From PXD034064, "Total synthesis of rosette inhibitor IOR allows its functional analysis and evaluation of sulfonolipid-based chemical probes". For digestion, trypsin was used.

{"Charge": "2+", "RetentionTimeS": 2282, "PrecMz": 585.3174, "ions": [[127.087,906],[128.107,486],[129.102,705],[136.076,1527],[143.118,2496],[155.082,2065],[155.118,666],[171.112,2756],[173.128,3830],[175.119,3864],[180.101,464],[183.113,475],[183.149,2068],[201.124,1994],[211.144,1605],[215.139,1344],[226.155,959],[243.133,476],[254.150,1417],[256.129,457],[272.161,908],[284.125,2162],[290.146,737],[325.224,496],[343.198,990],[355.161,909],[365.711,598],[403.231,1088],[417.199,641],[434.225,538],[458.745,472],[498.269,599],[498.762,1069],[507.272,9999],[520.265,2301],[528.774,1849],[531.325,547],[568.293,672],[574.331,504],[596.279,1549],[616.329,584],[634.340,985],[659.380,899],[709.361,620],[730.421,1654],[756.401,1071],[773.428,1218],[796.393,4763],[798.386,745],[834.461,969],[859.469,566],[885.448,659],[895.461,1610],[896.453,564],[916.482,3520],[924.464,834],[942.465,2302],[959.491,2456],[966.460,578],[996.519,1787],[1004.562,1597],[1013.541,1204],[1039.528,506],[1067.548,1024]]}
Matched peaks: no ion series assigned
ID: unidentified